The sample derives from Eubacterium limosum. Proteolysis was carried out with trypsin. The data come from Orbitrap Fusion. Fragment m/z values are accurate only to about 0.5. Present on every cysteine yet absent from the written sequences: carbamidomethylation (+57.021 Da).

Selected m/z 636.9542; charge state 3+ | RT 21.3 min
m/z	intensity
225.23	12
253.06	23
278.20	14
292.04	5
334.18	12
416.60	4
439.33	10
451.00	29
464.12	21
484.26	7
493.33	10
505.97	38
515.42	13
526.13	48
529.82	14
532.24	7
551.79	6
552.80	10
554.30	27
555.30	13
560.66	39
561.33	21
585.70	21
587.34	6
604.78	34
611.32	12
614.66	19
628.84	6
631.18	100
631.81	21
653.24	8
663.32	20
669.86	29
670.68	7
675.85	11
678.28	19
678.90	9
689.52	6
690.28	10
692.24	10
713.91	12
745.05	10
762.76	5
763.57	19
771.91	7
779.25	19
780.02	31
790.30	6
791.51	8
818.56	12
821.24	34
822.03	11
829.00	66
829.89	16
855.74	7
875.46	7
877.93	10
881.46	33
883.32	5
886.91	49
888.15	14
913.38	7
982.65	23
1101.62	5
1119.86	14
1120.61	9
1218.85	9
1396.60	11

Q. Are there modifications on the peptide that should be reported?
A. Modifications to report: none.

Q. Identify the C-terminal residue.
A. K (lysine).

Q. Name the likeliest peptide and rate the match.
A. HDVMAHVHTYGEQCPK, confident

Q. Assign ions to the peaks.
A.
m/z 225.23: a2
m/z 253.06: b2
m/z 334.18: b3-H2O
m/z 464.12: b8^2
m/z 505.97: b9-H2O^2
m/z 532.24: y4
m/z 554.30: b5
m/z 555.30: b5 13C
m/z 560.66: y9^2
m/z 587.34: b10-H2O^2
m/z 631.18: precursor-H2O^3
m/z 663.32: a6
m/z 678.28: y11^2
m/z 689.52: b12^2
m/z 713.91: y12^2
m/z 779.25: y13^2
m/z 790.30: b7
m/z 829.00: y14^2
m/z 881.46: y7
m/z 982.65: y8
m/z 1101.62: y9-H2O
m/z 1218.85: y10